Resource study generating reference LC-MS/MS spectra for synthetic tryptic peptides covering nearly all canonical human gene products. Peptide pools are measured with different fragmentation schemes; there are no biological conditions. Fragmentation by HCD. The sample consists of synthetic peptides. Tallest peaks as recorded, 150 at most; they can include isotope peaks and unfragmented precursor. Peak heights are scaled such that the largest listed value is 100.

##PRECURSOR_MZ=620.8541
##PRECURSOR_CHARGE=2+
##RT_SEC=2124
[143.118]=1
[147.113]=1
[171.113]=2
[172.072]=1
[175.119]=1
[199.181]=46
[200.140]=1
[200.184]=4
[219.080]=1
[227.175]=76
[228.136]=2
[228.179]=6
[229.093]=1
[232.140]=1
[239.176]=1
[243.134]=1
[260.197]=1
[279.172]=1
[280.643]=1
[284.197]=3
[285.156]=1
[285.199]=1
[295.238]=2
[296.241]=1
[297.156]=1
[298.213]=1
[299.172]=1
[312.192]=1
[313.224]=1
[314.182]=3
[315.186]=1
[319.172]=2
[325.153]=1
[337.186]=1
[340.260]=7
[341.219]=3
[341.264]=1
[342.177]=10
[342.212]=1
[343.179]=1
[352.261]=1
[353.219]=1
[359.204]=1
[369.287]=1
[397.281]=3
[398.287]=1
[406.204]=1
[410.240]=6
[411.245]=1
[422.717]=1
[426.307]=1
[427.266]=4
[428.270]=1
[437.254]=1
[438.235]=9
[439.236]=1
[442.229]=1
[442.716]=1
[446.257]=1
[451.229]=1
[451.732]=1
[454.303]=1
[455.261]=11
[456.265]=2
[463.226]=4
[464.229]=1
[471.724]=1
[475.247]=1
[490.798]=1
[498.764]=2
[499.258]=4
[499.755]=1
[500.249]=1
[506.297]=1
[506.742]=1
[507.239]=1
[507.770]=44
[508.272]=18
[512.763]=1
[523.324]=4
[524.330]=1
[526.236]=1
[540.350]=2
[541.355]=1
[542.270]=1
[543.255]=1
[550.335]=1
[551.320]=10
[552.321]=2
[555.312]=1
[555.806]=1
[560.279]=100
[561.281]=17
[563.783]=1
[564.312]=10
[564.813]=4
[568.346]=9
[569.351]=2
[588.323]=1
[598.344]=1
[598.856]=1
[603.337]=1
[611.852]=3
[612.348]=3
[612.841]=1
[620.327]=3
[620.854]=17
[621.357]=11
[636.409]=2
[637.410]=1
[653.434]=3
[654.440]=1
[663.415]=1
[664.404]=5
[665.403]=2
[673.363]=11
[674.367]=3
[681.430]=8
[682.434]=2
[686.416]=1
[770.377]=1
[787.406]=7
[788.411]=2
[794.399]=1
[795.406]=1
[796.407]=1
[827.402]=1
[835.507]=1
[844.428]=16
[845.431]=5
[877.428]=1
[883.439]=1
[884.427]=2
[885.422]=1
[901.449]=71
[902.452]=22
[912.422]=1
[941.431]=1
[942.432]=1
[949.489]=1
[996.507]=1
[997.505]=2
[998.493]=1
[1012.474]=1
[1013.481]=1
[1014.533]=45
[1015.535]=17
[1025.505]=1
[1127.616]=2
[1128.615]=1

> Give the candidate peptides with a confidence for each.
ILIGGNLPGSSGR
Reliability: 99%
Next best: n/a

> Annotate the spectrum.
y1 = 175.12, y2 = 232.14, y3 = 319.17, y4 = 406.20, y5 = 463.23, y6 = 560.28, y6++ = 280.64, y7 = 673.36, y7++ = 337.19, y8 = 787.41, y9 = 844.43, y9++ = 422.72, y10 = 901.45, y10++ = 451.23, y11 = 1014.53, y11++ = 507.77, y12 = 1127.62, y12++ = 564.31, b2 = 227.18, b3 = 340.26, b4 = 397.28, b5 = 454.30, b6 = 568.35, b7 = 681.43, b9 = 835.51, y6-H2O = 542.27, y6-NH3 = 543.26, y8-NH3 = 770.38, y9-NH3 = 827.40, y10-H2O = 883.44, y10-NH3 = 884.43, y10-NH3++ = 442.72, y11-NH3 = 997.51, y11-H2O++ = 498.76, y11-NH3++ = 499.26, y12-H2O++ = 555.31, b6-H2O = 550.34, b6-NH3 = 551.32, b7-H2O = 663.42, b7-NH3 = 664.40, a2 = 199.18, a4 = 369.29, a5 = 426.31, a6 = 540.35, a7 = 653.43, prec-H2O++ = 611.85, prec++ = 620.85, int IG-CO = 143.12, int IG = 171.11, int GN = 172.07, int NL-CO = 200.14, int NL = 228.14, int GGN = 229.09, int LIG = 284.20, int GNL = 285.16, int LIGG = 341.22, int IGGN = 342.18, a2 iso1 = 200.18, b2 iso1 = 228.18, int LIG iso1 = 285.20, b3 iso1 = 341.26, int IGGN iso1 = 343.18, b4 iso1 = 398.29, y10++ iso1 = 451.73, y5 iso1 = 464.23, y11-NH3++ iso1 = 499.76, y11++ iso1 = 508.27, a6 iso1 = 541.36, b6-NH3 iso1 = 552.32, y6 iso1 = 561.28, y12++ iso1 = 564.81, b6 iso1 = 569.35, prec-H2O++ iso1 = 612.35, prec++ iso1 = 621.36, a7 iso1 = 654.44, b7-NH3 iso1 = 665.40, y7 iso1 = 674.37, b7 iso1 = 682.43, y8 iso1 = 788.41, y9 iso1 = 845.43, y10 iso1 = 902.45, y11 iso1 = 1015.54, y12 iso1 = 1128.62

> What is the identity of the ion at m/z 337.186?
Identity of m/z 337.186: y7++ - the last 7 residues (LPGSSGR), charge 2+.

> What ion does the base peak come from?
m/z 560.279 represents y6, namely the last 6 residues (PGSSGR), charge 1+.